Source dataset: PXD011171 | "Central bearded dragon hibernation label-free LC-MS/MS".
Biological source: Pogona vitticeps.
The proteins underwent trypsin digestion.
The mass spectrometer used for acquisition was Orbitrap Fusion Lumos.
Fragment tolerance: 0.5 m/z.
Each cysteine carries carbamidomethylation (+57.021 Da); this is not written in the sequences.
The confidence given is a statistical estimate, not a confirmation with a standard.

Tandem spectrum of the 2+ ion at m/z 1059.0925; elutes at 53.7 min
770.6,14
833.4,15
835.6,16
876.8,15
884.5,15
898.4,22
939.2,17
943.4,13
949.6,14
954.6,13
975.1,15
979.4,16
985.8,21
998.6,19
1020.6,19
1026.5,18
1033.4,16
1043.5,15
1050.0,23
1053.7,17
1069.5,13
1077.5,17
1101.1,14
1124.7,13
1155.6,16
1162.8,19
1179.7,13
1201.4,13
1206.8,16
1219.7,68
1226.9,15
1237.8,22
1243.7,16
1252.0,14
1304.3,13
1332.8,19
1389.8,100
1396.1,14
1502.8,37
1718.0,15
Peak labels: y7 = 770.6 | y10 = 1162.8 | y11 = 1219.7 | y12 = 1332.8 | y13 = 1389.8 | y14 = 1502.8 | b16 = 1718.0 | b9 or y8 = 898.4 | precursor-H2O(2+) = 1050.0
Possible peptides: {"VNNSSLIGIGYTQTLRPGVK": "90%"}
Modified residues: none; Formula: C93H157N27O29; Calculated mass: 2116.1641 Da; Matched intensity: 40%; Bonds covered: 7 of 19; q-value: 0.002; Taxon: Pogona vitticeps; Observed mass: 2116.170 Da; Order not shown by the fragments: V1-L6, Y11-Q13, T14-R16, P17-K20